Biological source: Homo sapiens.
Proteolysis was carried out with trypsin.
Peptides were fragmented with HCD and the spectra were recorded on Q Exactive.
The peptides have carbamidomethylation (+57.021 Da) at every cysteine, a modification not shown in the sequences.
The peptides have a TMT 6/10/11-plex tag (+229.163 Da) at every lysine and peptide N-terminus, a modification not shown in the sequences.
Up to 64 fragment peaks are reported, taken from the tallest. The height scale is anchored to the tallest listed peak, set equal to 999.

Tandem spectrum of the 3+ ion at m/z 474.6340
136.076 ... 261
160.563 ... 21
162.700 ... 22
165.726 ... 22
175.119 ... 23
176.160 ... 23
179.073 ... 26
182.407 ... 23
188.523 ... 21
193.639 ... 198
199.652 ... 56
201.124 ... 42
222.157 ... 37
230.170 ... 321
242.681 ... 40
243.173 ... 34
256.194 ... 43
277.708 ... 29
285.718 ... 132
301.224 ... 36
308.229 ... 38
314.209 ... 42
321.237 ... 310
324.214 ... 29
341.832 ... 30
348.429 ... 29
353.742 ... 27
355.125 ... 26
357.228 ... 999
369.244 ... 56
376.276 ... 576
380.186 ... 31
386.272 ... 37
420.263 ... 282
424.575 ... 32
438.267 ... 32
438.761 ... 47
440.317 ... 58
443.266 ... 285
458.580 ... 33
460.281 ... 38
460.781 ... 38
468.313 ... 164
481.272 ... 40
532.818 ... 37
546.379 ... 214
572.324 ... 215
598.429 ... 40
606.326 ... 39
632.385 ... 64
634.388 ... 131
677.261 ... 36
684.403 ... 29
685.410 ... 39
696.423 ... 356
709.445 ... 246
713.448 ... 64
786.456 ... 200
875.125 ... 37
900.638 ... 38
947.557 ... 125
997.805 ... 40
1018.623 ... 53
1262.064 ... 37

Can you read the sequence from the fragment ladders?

Since the precursor at m/z 474.6340 has charge 3+, its neutral mass is 1420.880 Da.

y fragments, read from the C-terminus, starting with one water and one proton (19.018):
y1 376.276: +357.258 = K(+229.16)
y3 546.379: +170.103 = a gap, perhaps A + V, or G + L/I
y4 709.445: +163.066 = Y
Whole peptide (MH+) minus the last y ion: 712.44 = a gap (residues unknown)

From the N-terminus, the b series, with one proton (1.007) as its origin:
b1 386.272: +385.265 = R with the terminal +229.16
b3 598.429: +212.157 = a gap, perhaps L/I + V
b4 713.448: +115.019 = D
b6 947.557: +234.109 = a gap, perhaps A + Y, or F + S, or H + P
From: last b ion; to: whole peptide (MH+ - H2O); difference: 456.32 = a gap, perhaps K(+229.16) + V

Given the precursor mass, the b ion at 947.557 and the y ion at 546.379 break bonds that are 71.04 apart: A
Given the precursor mass, the b ion at 947.557 and the y ion at 376.276 break bonds that are 99.06 apart: V

These steps get as far as R<212.157>DYAVK, leaving the gaps open.

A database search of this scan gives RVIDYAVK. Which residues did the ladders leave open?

VI weighs 212.152, for the gap of 212.157.
The peptide's calculated mass is 1420.881 Da.

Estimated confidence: 0.99
Fragment matches:
136.076 imm. Y
193.639 b1++
230.170 whole tag
243.173 b2++
357.228 b4++
376.276 y1
386.272 b1
438.761 b5++
460.281 y6-H2O++
460.781 y6-H2O++ iso1
468.313 b2-NH3
546.379 y3
598.429 b3
696.423 b4-NH3
709.445 y4
713.448 b4
947.557 b6
1018.623 y7-H2O